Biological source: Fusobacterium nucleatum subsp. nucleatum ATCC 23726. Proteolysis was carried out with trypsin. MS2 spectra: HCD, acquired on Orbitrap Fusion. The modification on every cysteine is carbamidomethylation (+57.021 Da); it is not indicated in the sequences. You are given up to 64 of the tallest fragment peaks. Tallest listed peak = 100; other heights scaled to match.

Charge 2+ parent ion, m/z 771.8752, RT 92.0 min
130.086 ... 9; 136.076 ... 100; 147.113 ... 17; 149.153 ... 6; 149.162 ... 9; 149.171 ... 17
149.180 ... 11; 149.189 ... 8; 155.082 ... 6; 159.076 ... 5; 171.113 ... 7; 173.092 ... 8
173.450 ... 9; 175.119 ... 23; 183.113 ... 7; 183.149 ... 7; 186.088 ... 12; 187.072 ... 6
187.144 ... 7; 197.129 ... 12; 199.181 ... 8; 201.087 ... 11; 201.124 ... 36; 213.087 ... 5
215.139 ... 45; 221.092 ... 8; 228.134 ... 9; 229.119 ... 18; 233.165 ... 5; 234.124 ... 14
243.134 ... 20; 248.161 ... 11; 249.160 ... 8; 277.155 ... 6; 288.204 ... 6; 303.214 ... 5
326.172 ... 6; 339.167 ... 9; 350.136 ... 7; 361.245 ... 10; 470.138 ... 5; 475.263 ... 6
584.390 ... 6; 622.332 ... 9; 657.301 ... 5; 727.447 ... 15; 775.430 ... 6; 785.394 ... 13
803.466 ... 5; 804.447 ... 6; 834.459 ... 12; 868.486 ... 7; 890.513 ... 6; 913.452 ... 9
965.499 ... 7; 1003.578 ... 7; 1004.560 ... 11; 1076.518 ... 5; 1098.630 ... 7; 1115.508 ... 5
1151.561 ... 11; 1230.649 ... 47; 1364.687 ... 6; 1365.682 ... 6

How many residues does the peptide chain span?
Residue count: 14.

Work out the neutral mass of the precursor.
It is 1541.736 Da, since (m/z − 1.00728) × 2 gives that value.

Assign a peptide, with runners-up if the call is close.
DLYGEMTESGVITK (confidence 99%)

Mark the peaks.
y1-NH3 at 130.086, Y immonium at 136.076, y1 at 147.113, a2 at 201.124, b2 at 229.119, y2 at 248.161, int. YGE at 350.136, y3 at 361.245, y8 at 834.459, y9 at 965.499, y11 at 1151.561

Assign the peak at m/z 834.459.
The ion y8 gives the peak at m/z 834.459; it corresponds to the last 8 residues (TESGVITK), charge 1+.

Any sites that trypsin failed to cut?
There are none.